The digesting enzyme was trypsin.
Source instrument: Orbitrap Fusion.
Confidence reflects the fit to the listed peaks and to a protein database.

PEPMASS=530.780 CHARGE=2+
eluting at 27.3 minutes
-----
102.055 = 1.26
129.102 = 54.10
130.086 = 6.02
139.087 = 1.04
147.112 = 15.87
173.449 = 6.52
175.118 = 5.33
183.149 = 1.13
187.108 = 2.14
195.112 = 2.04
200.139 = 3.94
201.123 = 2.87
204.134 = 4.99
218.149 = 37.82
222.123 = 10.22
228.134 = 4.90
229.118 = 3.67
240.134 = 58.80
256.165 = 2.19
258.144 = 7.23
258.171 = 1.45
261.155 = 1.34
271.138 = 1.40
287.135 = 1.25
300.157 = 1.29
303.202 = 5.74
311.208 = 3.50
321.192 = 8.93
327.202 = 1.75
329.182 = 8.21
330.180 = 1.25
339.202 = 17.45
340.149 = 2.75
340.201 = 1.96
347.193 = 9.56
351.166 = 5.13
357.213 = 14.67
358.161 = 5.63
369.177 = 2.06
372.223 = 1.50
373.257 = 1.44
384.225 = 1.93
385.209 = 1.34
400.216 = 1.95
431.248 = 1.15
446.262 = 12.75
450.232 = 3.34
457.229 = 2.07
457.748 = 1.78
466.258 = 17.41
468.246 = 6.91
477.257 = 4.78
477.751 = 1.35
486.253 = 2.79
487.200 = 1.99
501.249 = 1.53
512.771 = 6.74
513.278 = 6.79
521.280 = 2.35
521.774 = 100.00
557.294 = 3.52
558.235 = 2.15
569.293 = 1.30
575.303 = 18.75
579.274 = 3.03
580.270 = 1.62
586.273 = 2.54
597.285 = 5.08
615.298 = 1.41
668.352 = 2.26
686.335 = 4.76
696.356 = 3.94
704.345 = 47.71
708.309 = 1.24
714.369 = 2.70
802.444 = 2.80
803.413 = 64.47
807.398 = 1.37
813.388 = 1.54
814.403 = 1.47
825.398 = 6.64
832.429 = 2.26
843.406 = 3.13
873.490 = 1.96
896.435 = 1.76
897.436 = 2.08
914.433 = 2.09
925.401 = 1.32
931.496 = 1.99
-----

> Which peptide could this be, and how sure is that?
{"EKVEEVEAK": "99%"}

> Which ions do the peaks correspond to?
{"521.774": "p-18(2+)", "803.413": "y7", "240.134": "b2-18", "129.102": "y1-18", "704.345": "y6", "218.149": "y2", "575.303": "y5", "339.202": "b3-18", "466.258": "y8(2+)", "147.112": "y1", "357.213": "b3", "446.262": "y4", "347.193": "y3", "329.182": "y3-18", "258.144": "b2", "468.246": "b4-18", "825.398": "b7-18", "130.086": "y1-17", "358.161": "int VEE", "597.285": "b5-18", "686.335": "y6-18", "696.356": "b6-18", "200.139": "y2-18", "229.118": "int VE", "557.294": "y5-18", "843.406": "b7", "201.123": "y2-17", "486.253": "b4", "340.149": "int VEE-18", "714.369": "b6", "457.229": "int VEEV", "487.200": "int EEVE", "457.748": "y8-17(2+)", "896.435": "b8-18", "615.298": "b5", "300.157": "int VEA", "102.055": "a1"}

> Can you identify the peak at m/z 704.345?
m/z 704.345: y6, the last 6 residues (EEVEAK), charge 1+.

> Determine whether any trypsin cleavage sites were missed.
Missed sites: 1, after K2.